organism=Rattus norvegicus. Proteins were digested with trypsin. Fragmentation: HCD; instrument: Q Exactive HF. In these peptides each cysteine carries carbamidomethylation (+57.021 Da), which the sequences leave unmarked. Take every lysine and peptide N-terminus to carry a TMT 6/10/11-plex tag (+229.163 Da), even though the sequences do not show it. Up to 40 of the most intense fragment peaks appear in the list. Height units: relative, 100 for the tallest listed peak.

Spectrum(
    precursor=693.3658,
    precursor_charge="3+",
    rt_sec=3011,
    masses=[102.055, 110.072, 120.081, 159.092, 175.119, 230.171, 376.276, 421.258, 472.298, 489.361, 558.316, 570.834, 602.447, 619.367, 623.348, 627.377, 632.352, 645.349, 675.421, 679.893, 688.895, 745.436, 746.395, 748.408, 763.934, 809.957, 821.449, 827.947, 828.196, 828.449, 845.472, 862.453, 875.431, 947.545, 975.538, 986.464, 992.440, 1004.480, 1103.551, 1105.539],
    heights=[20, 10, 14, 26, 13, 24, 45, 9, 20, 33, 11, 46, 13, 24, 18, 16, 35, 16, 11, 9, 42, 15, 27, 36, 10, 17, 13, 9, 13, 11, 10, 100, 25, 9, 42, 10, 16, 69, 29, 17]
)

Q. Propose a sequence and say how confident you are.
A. LEFENLVEETSHFVR
How sure: 0.99
Not ruled out: -

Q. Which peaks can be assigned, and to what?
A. y1+ +R (175.119), y3+ +FV (421.258), y4+ +H (558.316), y5+ +S (645.349), y6+ +T (746.395), y7+ +E (875.431), y8+ +E (1004.480), y9+ +V (1103.551), b2+ +LE (472.298), b3+ +F (619.367), b4+ +E (748.408), b5+ +N (862.453), b6+ +L (975.538), y8-H2O+ (986.464), a6+ (947.545), immonium E (102.055), immonium H (110.072), immonium F (120.081), tag ion (230.171)

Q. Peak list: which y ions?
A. y1, y3, y4, y5, y6, y7, y8 and y9.

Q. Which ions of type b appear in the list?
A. b2, b3, b4, b5 and b6.

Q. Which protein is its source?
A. Glypican 6 (Gpc6, A0ABK0M181), residues 113 to 127.